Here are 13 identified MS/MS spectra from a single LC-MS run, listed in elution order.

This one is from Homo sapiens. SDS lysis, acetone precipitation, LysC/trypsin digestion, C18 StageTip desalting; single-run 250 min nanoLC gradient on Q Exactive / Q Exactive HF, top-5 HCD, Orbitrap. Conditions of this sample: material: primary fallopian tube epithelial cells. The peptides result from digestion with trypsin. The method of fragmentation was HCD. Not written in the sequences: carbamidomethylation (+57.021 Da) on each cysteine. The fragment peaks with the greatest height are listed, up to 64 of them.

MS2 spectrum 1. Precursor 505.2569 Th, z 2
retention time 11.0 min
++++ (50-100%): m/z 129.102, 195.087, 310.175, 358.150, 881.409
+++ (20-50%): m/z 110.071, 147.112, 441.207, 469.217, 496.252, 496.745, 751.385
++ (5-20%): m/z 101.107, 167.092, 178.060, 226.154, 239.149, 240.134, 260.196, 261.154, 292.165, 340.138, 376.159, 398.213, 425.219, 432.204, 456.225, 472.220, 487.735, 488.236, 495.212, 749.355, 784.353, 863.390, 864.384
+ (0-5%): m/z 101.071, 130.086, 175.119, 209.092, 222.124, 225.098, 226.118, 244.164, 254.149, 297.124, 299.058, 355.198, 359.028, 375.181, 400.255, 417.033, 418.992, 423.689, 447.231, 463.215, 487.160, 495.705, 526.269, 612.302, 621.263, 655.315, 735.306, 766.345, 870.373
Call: KPEEQHNK
Chance of being right: 99%
Could also be: -
Calculated monoisotopic mass: 1008.4989 Da; Error: +0.4 ppm; From protein: AKT-interacting protein (AKTIP, Q9H8T0); Location: 258-265; Order taken from the database: none
Marked peaks: 101.071: Q immonium; 101.107: a1; 110.071: H immonium; 129.102: y1-18; 130.086: y1-17; 147.112: y1; 226.154: b2; 261.154: y2; 355.198: b3; 375.181: b6(2+); 398.213: y3; 423.689: b7-17(2+); 432.204: b7(2+); 441.207: y7(2+); 496.252: precursor-18(2+); 496.745: precursor-17(2+); 526.269: y4; 612.302: b5; 621.263: PEEQH internal; 655.315: y5; 735.306: PEEQHN internal; 749.355: b6; 766.345: y6-18; 784.353: y6; 863.390: b7; 864.384: y7-17; 881.409: y7

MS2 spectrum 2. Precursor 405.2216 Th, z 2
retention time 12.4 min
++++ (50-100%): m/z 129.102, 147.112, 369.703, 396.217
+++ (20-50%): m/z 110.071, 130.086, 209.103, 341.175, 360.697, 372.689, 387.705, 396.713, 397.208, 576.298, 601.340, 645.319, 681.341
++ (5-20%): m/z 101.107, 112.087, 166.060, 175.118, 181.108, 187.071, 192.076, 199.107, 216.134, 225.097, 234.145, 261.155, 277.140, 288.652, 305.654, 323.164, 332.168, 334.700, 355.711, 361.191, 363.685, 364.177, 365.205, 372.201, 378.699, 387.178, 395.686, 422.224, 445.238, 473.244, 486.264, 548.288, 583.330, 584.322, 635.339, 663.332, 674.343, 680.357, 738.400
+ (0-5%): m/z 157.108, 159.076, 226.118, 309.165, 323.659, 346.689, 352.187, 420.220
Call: AHRGPGSK
Chance of being right: 99%
Could also be: -
Calculated monoisotopic mass: 808.4304 Da; Error: -2.1 ppm; From protein: Nardilysin (NRDC, O43847); Location: 1074-1081; Order taken from the database: P5-G6
Marked peaks: 101.107: K immonium; 110.071: H immonium; 112.087: R-17 immonium; 129.102: y1-18; 130.086: y1-17; 147.112: y1; 181.108: a2; 209.103: b2; 216.134: y2-18; 234.145: y2; 288.652: b6(2+); 323.164: b7-18(2+); 323.659: b7-17(2+); 332.168: b7(2+); 360.697: y7-18(2+); 361.191: y7-17(2+); 365.205: b3; 369.703: y7(2+); 396.217: precursor-18(2+); 396.713: precursor-17(2+); 422.224: b4; 445.238: y5; 576.298: b6; 583.330: y6-18; 601.340: y6; 635.339: a7; 645.319: b7-18; 663.332: b7; 738.400: y7

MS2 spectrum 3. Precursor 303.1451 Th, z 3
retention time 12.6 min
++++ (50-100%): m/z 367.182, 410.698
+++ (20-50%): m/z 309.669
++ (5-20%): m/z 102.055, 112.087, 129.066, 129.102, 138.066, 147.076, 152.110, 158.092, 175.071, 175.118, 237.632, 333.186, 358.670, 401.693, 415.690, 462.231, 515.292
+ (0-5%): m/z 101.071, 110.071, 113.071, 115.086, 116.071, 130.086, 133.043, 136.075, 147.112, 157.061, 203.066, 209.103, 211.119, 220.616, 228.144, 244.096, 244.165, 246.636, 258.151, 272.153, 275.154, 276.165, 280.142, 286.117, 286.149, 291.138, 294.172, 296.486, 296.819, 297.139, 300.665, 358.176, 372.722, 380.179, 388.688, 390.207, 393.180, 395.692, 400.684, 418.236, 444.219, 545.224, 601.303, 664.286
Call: SSDREGTR
Chance of being right: 99%
Could also be: -
Calculated monoisotopic mass: 906.4155 Da; Error: -2.3 ppm; From protein: LIM domain only protein 7 (LMO7, Q8WWI1); Location: 1309-1316; Order taken from the database: none
Marked peaks: 102.055: E immonium; 112.087: R-17 immonium; 147.076: a2; 157.061: b2-18; 158.092: y1-17; 175.071: b2; 175.118: y1; 203.066: SD internal; 276.165: y2; 286.149: RE internal; 297.139: precursor-18(3+); 300.665: y5-18(2+); 309.669: y5(2+); 333.186: y3; 358.176: y6-18(2+); 358.670: y6-17(2+); 367.182: y6(2+); 401.693: y7-18(2+); 410.698: y7(2+); 444.219: y4-18; 462.231: y4; 601.303: y5-17

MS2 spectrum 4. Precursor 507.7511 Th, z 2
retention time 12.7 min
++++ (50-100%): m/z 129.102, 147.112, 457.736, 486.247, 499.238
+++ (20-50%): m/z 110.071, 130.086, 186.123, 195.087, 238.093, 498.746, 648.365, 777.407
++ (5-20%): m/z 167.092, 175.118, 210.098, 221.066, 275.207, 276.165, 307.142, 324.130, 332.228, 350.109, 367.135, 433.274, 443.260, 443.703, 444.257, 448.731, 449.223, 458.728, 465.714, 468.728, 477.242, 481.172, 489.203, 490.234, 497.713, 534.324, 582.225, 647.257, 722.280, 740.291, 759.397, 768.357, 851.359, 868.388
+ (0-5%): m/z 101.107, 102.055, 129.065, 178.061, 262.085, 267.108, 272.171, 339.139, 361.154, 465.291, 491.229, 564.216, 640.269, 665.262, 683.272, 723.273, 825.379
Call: [+43.0058]-GHENTTGKK
Chance of being right: 99%
Could also be: -
Calculated monoisotopic mass: 1013.4890 Da; Error: -1.4 ppm; From protein: Sciellin (SCEL, O95171); Location: 360-368; Order taken from the database: none
Marked peaks: 101.107: K immonium; 102.055: E immonium; 110.071: H immonium; 129.102: y1-18; 130.086: y1-17; 147.112: y1; 186.123: GK internal; 210.098: a2; 238.093: b2; 267.108: HE internal; 275.207: y2; 332.228: y3; 339.139: a3; 367.135: b3; 433.274: y4; 448.731: y8-18(2+); 449.223: y8-17(2+); 457.736: y8(2+); 481.172: b4; 498.746: precursor-18(2+); 499.238: precursor-17(2+); 534.324: y5; 564.216: b5-18; 582.225: b5; 648.365: y6; 665.262: b6-18; 683.272: b6; 722.280: b7-18; 723.273: b7-17; 740.291: b7; 759.397: y7-18; 777.407: y7; 851.359: b8-17; 868.388: b8

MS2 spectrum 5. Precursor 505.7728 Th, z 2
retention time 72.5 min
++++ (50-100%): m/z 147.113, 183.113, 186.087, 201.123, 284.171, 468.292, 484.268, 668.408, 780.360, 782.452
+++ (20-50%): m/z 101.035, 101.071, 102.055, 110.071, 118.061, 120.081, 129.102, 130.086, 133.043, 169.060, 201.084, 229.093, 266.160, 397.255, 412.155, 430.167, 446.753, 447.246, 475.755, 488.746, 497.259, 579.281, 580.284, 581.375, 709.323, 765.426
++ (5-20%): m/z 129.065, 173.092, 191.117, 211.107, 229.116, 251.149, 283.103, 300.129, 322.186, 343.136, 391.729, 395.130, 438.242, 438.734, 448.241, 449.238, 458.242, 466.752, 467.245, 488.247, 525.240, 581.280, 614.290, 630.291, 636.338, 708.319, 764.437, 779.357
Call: [+43.0058]-GQNSLALHK
Chance of being right: 99%
Could also be: -
Calculated monoisotopic mass: 1009.5305 Da; Error: +0.5 ppm; From protein: Ras-related protein Ral-A (RALA, P11233); Location: 8-16; Order taken from the database: none
Marked peaks: 101.035: b1; 101.071: Q immonium; 110.071: H immonium; 129.102: y1-18; 130.086: y1-17; 147.113: y1; 183.113: SL-18 internal; 201.123: SL internal; 229.093: b2; 251.149: LH internal; 266.160: y2-18; 284.171: y2; 322.186: ALH internal; 343.136: b3; 391.729: y7(2+); 397.255: y3; 412.155: b4-18; 430.167: b4; 446.753: y8-18(2+); 447.246: y8-17(2+); 468.292: y4; 497.259: precursor-17(2+); 525.240: b5-18; 581.375: y5; 614.290: b6; 668.408: y6; 764.437: y7-18; 765.426: y7-17; 782.452: y7

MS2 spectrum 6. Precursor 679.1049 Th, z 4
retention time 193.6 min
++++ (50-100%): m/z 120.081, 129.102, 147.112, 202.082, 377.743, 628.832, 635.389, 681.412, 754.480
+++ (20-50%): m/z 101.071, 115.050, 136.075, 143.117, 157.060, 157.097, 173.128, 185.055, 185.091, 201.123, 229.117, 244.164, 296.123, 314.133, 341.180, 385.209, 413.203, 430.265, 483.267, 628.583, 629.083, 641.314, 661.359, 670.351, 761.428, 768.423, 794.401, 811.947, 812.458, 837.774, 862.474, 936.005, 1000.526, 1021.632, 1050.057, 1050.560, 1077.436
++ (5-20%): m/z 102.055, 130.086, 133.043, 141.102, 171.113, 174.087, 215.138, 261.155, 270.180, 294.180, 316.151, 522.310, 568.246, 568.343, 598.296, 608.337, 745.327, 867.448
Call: SNPSEVVEFTTCPDKPGIPVKPSVK selected as M+1
Chance of being right: 90%
Could also be: -
Calculated monoisotopic mass: 2711.3840 Da; From protein: Fibronectin type-III domain-containing protein 3A (FNDC3A, Q9Y2H6); Location: 549-573; Order taken from the database: S1-N2, P3-V6, P13-K15, P16-I18, P19-K21, P22-V24
Marked peaks: 102.055: E immonium; 120.081: F immonium; 129.102: y1-18; 130.086: y1-17; 133.043: C(cam) immonium; 147.112: y1; 174.087: a2; 185.055: b2-17; 202.082: b2; 296.123: PSE-18 internal; 314.133: PSE internal; 316.151: SEV internal; 341.180: PDK internal; 377.743: y7(2+); 413.203: PSEV internal; 430.265: y4; 608.337: PDKPGI internal; 628.583: y23(4+); 628.832: y23(4+)+i; 629.083: y23(4+)+2i; 641.314: PSEVVE internal; 681.412: y13(2+); 754.480: y7; 761.428: y14(2+); 811.947: y15(2+); 837.774: y23(3+); 862.474: y16(2+); 936.005: y17(2+); 1000.526: y18(2+); 1021.632: y10; 1050.057: y19(2+); 1050.560: y19(2+)+i

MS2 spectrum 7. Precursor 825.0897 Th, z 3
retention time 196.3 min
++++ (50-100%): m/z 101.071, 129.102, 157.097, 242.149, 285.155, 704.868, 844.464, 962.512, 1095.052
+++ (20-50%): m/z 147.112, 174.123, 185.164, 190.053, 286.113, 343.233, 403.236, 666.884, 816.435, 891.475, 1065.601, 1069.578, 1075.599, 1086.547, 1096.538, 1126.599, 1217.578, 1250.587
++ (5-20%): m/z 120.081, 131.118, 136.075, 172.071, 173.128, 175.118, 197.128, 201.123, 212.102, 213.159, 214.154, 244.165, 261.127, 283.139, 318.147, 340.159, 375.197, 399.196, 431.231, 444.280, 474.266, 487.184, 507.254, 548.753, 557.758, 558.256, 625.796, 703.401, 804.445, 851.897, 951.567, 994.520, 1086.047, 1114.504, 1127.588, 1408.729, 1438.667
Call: [+43.0058]-LQPGGSLNANTSNTIASTSATTPVK
Chance of being right: 90%
Could also be: -
Calculated monoisotopic mass: 2472.2456 Da; Error: +0.7 ppm; From protein: Sciellin (SCEL, O95171); Location: 133-157; Order taken from the database: P3-T11, S12-T14, S19-T21, P23-V24
Marked peaks: 101.071: Q immonium; 129.102: a1; 147.112: y1; 157.097: b1; 212.102: PGG internal; 283.139: QPG internal; 285.155: b2; 340.159: QPGG internal; 343.233: y3; 444.280: y4; 703.401: y7; 804.445: y8; 891.475: y9; 962.512: y10; 1075.599: y11; 1086.047: y23-18(2+); 1086.547: y23-17(2+); 1095.052: y23(2+); 1096.538: b11
Another precursor seems to contribute: QLPNAGPGAPPALGFSR/2 at m/z 825.44, with 175.118: y1; 242.149: b2; 844.464: y8; 1069.578: y11; 1126.599: y12; 1408.729: y15

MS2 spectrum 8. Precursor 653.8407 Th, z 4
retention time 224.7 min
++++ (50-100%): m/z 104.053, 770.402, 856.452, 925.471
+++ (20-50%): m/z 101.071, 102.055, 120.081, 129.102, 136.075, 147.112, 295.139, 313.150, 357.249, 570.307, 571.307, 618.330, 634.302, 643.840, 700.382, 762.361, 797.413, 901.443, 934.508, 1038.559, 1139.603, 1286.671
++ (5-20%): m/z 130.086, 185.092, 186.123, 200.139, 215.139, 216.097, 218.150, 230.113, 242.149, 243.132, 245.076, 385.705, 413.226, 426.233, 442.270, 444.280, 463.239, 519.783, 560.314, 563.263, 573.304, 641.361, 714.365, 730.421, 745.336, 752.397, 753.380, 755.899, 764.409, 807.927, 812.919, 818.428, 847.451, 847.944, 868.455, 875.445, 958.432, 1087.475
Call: AKLEAQEMPSQLFTLGASEHSPLK
Chance of being right: 99%
Could also be: -
Calculated monoisotopic mass: 2611.3316 Da; Error: +0.8 ppm; From protein: Nectin-2 (NECTIN2, Q92692); Location: 413-436; Order taken from the database: A1-K2, L3-E4, A5-Q6, S18-H20, P22-L23
Marked peaks: 101.071: Q immonium; 102.055: E immonium; 104.053: M immonium; 120.081: F immonium; 129.102: y1-18; 130.086: y1-17; 147.112: y1; 185.092: PS internal; 200.139: b2; 215.139: TL internal; 216.097: SQ internal; 242.149: QL internal; 243.132: LE internal; 295.139: PSQ-18 internal; 313.150: PSQ internal; 357.249: y3; 385.705: b7(2+); 426.233: PSQL internal; 442.270: b4; 444.280: y4; 463.239: y9(2+); 519.783: y10(2+); 570.307: y11(2+); 571.307: y16(3+); 573.304: PSQLF internal; 641.361: b6; 643.840: y12(2+); 700.382: y13(2+); 752.397: b7-18; 753.380: b7-17; 755.899: y14-17(2+); 764.409: y14(2+); 770.402: b7; 797.413: y7; 807.927: y15(2+); 847.451: y16-18(2+); 847.944: y16-17(2+); 856.452: y16(2+); 868.455: y8; 901.443: b8; 925.471: y9; 1038.559: y10; 1139.603: y11; 1286.671: y12

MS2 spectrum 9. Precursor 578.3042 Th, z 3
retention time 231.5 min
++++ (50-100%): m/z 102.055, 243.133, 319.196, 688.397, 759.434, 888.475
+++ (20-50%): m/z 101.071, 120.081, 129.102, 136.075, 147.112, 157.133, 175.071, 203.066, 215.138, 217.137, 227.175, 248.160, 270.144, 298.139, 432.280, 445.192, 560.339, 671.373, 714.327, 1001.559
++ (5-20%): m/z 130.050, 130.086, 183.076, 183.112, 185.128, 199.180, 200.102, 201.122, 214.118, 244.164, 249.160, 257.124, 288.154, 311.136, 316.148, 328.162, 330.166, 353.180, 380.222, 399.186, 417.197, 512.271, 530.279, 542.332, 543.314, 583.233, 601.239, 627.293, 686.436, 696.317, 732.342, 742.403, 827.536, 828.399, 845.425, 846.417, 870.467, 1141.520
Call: DSLESSLLEAQQLATK
Chance of being right: 99%
Could also be: -
Calculated monoisotopic mass: 1731.8891 Da; Error: +1.0 ppm; From protein: Ciliary rootlet coiled-coil protein 2 (CROCC2, H7BZ55); Location: 792-807; Order taken from the database: D1-S2, S5-L7
Marked peaks: 101.071: Q immonium; 102.055: E immonium; 129.102: y1-18; 130.086: y1-17; 147.112: y1; 157.133: LA-28 internal; 175.071: a2; 183.112: SL-18 internal; 185.128: LA internal; 199.180: LL-28 internal; 200.102: AQ internal; 201.122: SL internal; 203.066: b2; 215.138: LE-28 internal; 227.175: LL internal; 243.133: LE internal; 248.160: y2; 257.124: QQ internal; 288.154: a3; 298.139: b3-18; 316.148: b3; 319.196: y3; 328.162: AQQ internal; 330.166: SLE internal; 380.222: y7(2+); 417.197: a4; 432.280: y4; 445.192: b4; 542.332: y5-18; 543.314: y5-17; 560.339: y5; 601.239: b6-18; 671.373: y6-17; 688.397: y6; 714.327: b7-18; 732.342: b7; 742.403: y7-17; 759.434: y7; 845.425: b8; 870.467: y8-18; 888.475: y8; 1001.559: y9

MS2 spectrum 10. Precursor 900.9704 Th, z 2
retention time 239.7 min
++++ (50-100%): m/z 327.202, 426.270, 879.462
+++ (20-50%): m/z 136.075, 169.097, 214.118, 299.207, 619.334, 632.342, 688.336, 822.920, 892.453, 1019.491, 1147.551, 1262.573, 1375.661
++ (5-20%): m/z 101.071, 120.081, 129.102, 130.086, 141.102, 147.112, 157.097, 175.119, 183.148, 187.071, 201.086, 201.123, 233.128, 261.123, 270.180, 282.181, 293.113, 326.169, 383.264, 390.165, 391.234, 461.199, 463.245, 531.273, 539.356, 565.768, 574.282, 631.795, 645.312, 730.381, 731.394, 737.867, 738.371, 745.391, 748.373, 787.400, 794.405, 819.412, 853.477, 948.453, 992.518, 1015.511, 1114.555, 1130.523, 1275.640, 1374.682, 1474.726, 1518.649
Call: [+43.0058]-LGLVLDQAEAEGVCRK
Chance of being right: 99%
Could also be: -
Calculated monoisotopic mass: 1799.9200 Da; Error: +3.5 ppm; From protein: Calcyphosin (CAPS, Q13938); Location: 139-154; Order taken from the database: G12-V13, C14-R15
Marked peaks: 101.071: Q immonium; 129.102: a1; 130.086: y1-17; 147.112: y1; 157.097: b1; 187.071: EG internal; 201.086: AE internal; 214.118: b2; 270.180: GLV internal; 299.207: a3; 327.202: b3; 383.264: GLVL internal; 426.270: b4; 463.245: y3; 539.356: b5; 565.768: y10-17(2+); 574.282: y10(2+); 619.334: y5; 631.795: y11(2+); 688.336: y12(2+); 737.867: y13(2+); 738.371: y13(2+)+i; 748.373: y6; 794.405: y14(2+); 819.412: y7; 822.920: y15(2+); 853.477: b8; 892.453: precursor-17(2+); 948.453: y8; 1019.491: y9; 1130.523: y10-17; 1147.551: y10; 1262.573: y11; 1375.661: y12; 1474.726: y13

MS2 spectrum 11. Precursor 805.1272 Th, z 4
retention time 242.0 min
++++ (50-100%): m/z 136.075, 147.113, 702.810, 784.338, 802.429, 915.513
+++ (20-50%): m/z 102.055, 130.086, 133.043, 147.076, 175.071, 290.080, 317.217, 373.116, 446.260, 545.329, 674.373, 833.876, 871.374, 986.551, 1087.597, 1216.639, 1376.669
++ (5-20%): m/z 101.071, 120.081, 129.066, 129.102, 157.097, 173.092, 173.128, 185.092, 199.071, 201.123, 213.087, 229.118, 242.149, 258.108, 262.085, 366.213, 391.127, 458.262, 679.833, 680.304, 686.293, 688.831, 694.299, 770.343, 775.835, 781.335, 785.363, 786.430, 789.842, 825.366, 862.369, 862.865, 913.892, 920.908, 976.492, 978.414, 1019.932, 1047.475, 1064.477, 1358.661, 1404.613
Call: SSPSFSSLHYQDAGNYVCETALQEVEGLK selected as M+1
Chance of being right: 90%
Could also be: -
Calculated monoisotopic mass: 3215.4717 Da; From protein: CD166 antigen (ALCAM, Q13740); Location: 375-403; Order taken from the database: P3-N15, G27-L28
Marked peaks: 101.071: Q immonium; 102.055: E immonium; 120.081: F immonium; 129.066: AG internal; 129.102: y1-18; 130.086: y1-17; 133.043: C(cam) immonium; 136.075: Y immonium; 147.076: a2; 147.113: y1; 157.097: SP-28 internal; 173.092: TA internal; 173.128: SL-28 internal; 175.071: b2; 185.092: SP internal; 201.123: SL internal; 229.118: EV internal; 242.149: LQ internal; 258.108: QE internal; 262.085: CE-28 internal; 290.080: CE internal; 317.217: y3; 373.116: CET-18 internal; 391.127: CET internal; 446.260: y4; 458.262: y8(2+); 545.329: y5; 674.373: y6; 679.833: y12-18(2+); 781.335: b15-17(2+); 789.842: b15(2+); 802.429: y7; 862.369: b16-18(2+); 862.865: b16-17(2+); 871.374: b16(2+); 915.513: y8; 920.908: b17(2+); 986.551: y9; 1087.597: y10; 1216.639: y11; 1358.661: y12-18; 1376.669: y12

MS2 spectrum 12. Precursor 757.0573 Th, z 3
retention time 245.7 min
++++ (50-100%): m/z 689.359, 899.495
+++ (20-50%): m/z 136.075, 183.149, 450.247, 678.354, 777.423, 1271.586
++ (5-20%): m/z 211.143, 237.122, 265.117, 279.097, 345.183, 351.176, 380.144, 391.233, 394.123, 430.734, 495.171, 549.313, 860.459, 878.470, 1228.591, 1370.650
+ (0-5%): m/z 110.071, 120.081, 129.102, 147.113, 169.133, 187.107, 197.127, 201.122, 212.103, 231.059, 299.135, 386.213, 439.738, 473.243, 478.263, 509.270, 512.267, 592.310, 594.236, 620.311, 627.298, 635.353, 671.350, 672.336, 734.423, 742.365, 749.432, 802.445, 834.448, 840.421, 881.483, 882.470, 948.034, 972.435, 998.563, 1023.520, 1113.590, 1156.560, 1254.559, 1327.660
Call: [+43.0058]-GLHVVEVTYDDVPIPNSPFK
Chance of being right: 99%
Could also be: -
Calculated monoisotopic mass: 2268.1426 Da; Error: +3.3 ppm; From protein: Filamin-B (FLNB, O75369); Location: 1300-1319; Order taken from the database: G1-H3, Y9-D10, P18-F19
Marked peaks: 110.071: H immonium; 120.081: F immonium; 129.102: y1-18; 136.075: Y immonium; 147.113: y1; 169.133: VP-28 internal; 183.149: PI-28 internal; 197.127: VP internal; 201.122: VT internal; 211.143: PI internal; 212.103: PN internal; 231.059: DD internal; 237.122: TY-28 internal; 265.117: TY internal; 279.097: YD internal; 299.135: PNS internal; 345.183: y6(2+); 351.176: b3; 380.144: TYD internal; 391.233: y3; 394.123: YDD internal; 430.734: b8-18(2+); 439.738: b8(2+); 450.247: b4; 478.263: y4; 495.171: TYDD internal; 509.270: PIPNS internal; 512.267: b9-18(2+); 549.313: b5; 592.310: y5; 671.350: y6-18; 672.336: y6-17; 678.354: b6; 689.359: y6; 749.432: a7; 777.423: b7; 802.445: y7; 860.459: b8-18; 878.470: b8; 881.483: y8-18; 882.470: y8-17; 899.495: y8; 998.563: y9; 1023.520: b9-18; 1113.590: y10; 1156.560: b10; 1271.586: b11; 1370.650: b12

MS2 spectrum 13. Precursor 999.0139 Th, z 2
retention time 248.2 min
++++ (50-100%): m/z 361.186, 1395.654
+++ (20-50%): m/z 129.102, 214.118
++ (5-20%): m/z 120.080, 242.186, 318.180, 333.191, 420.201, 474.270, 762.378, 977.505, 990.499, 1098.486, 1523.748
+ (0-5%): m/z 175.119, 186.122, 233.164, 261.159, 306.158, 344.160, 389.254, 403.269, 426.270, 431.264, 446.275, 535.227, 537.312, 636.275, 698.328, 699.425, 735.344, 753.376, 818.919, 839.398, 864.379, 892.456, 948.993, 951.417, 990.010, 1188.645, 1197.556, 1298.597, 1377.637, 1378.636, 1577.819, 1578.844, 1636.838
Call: [+43.0058]-GLFIKPTVFSEVTDNMR
Chance of being right: 99%
Could also be: -
Calculated monoisotopic mass: 1996.0088 Da; Error: +2.2 ppm; From protein: Retinaldehyde dehydrogenase 3 (ALDH1A3, P47895); Location: 390-406; Order taken from the database: none
Marked peaks: 120.080: F immonium; 175.119: y1; 186.122: a2; 214.118: b2; 233.164: LF-28 internal; 242.186: IK internal; 261.159: LF internal; 306.158: y2; 333.191: a3; 361.186: b3; 389.254: FIK internal; 420.201: y3; 426.270: KPTV internal; 446.275: a4; 474.270: b4; 535.227: y4; 636.275: y5; 698.328: y12(2+); 735.344: y6; 753.376: y13-18(2+); 762.378: y13(2+); 818.919: y14(2+); 864.379: y7; 892.456: y15(2+); 948.993: y16(2+); 951.417: y8; 990.010: precursor-18(2+); 990.499: precursor-17(2+); 1098.486: y9; 1197.556: y10; 1298.597: y11; 1377.637: y12-18; 1378.636: y12-17; 1395.654: y12; 1523.748: y13; 1577.819: b14; 1636.838: y14